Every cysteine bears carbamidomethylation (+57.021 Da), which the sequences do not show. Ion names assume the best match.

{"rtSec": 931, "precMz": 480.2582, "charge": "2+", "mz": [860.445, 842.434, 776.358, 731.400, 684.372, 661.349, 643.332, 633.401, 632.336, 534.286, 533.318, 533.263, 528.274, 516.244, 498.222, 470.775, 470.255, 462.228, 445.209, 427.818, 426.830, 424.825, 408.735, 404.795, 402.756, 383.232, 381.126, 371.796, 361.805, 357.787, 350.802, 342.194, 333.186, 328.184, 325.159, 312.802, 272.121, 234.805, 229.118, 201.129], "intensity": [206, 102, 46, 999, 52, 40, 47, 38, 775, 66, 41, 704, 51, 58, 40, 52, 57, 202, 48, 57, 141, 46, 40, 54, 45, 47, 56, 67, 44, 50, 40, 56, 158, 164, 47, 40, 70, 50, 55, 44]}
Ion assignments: 731.40 -> y7+; 632.34 -> y6+; 533.26 -> y5+; 860.45 -> y8+; 462.23 -> y4+; 328.18 -> b3+; 333.19 -> y3+; 842.43 -> y8-H2O+; 272.12 -> int AEA; 516.24 -> y5-NH3+; 229.12 -> b2+; 445.21 -> y4-NH3+
Putative IDs:
1. VEVVAEASR (99%)
PTMs: none
Chemical formula: C40H70N12O15
Matched intensity: 71%
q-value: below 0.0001
From protein: Oxysterol-binding protein (OSBPL1A, A0A3Q1MG93)
Position in protein: 401-409
Taxon: Bos taurus
Precursor neutral mass: 958.502 Da
Residues the ladder does not order: A7-R9

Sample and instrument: Sample origin: Bos taurus. Sample conditions: strain: Holstein (donor dams); material: pooled embryos; setting: developed in vivo; time: 8-12 cell stage. Protease used: trypsin. The experiment used timsTOF Pro as its mass spectrometer.